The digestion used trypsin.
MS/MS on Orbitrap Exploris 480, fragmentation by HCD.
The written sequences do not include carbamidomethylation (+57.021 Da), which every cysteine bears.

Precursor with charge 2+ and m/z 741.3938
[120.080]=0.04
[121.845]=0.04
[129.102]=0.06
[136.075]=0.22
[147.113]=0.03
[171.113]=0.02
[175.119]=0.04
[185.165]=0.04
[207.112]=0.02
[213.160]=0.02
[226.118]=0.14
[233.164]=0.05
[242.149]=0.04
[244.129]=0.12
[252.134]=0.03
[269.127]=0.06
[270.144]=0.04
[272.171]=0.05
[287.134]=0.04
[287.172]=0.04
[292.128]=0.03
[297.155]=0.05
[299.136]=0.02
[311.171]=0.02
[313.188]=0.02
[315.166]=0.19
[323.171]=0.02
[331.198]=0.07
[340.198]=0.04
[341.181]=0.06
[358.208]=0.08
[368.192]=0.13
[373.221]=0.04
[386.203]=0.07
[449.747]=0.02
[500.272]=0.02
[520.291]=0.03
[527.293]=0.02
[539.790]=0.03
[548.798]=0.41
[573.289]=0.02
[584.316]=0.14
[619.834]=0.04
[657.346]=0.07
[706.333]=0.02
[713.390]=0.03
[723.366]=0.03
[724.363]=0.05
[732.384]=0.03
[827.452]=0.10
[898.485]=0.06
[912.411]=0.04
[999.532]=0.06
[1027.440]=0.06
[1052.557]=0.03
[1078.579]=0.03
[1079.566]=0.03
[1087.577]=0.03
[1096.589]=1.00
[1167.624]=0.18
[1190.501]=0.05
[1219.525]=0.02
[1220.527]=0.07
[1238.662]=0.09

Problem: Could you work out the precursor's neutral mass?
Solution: 1480.773 Da, i.e. (m/z − 1.00728) × 2.

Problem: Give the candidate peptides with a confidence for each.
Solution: GSVAAPTAGLHFTPR, probability 99%

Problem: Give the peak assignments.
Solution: imm F at 120.08; internal VA at 171.11; y1 at 175.12; b3-H2O at 226.12; internal VAA at 242.15; b3 at 244.13; internal APT-H2O at 252.13; internal APT at 270.14; y2 at 272.17; a4 at 287.17; b4-H2O at 297.16; b4 at 315.17; internal AAPT at 341.18; a5 at 358.21; b5-H2O at 368.19; y3 at 373.22; b5 at 386.20; y8 2+ at 449.75; y9 2+ at 500.27; y4 at 520.29; y10-H2O 2+ at 539.79; y10 2+ at 548.80; y11 2+ at 584.32; y12 2+ at 619.83; y5 at 657.35; precursor-H2O 2+ at 732.38; y7 at 827.45; y8 at 898.49; y9 at 999.53; y10-H2O at 1078.58; y10-NH3 at 1079.57; y10 at 1096.59; y11 at 1167.62; y12 at 1238.66
Looks chimeric with: AGYYDGMETYPSK/2 at m/z 741.31, with y1 at 147.11; b3 at 292.13; y3 at 331.20; y8 at 912.41; y9 at 1027.44; y10 at 1190.50